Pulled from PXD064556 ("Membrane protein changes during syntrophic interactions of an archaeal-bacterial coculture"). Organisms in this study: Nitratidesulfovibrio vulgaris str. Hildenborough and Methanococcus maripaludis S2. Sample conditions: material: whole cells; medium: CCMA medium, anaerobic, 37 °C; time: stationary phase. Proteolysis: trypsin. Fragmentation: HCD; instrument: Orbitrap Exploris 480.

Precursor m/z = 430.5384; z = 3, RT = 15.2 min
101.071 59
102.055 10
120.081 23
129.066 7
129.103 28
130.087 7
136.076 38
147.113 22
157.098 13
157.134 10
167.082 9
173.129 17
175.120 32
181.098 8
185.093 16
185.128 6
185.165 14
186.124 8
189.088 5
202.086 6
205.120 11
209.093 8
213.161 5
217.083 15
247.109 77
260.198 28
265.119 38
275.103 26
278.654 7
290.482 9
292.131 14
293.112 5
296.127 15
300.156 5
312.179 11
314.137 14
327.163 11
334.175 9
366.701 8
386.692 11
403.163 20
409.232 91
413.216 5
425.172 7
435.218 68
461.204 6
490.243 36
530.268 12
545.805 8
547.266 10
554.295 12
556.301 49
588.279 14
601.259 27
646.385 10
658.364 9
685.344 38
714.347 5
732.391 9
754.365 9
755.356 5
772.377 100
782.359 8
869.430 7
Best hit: EYQPSEFPHR
Certainty: very strong, 99%
Alternatives: none in contention
Mods: none
Theoretical neutral mass: 1288.5836 Da
Intensity explained: 66%
Cleavages seen: 8 of 9
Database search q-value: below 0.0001
Protein's organism: Nitratidesulfovibrio vulgaris
Neutral mass: 1288.593 Da
Annotation: 175.120 y1 | 312.179 y2 | 409.232 y3 | 205.120 y3++ | 556.301 y4 | 278.654 y4++ | 685.344 y5 | 772.377 y6 | 386.692 y6++ | 869.430 y7 | 435.218 y7++ | 290.482 y7+++ | 293.112 b2 | 754.365 y6-H2O | 755.356 y6-NH3 | 490.243 y8-H2O++ | 275.103 b2-H2O | 403.163 b3-H2O | 102.055 a1 | 265.119 a2 | 157.098 internal PS-CO | 167.082 internal PS-H2O | 185.093 internal PS | 189.088 internal SE-CO | 217.083 internal SE | 292.131 internal YQ | 296.127 internal PSE-H2O | 314.137 internal PSE | 461.204 internal PSEF | 101.071 immonium Q | 120.081 immonium F | 136.076 immonium Y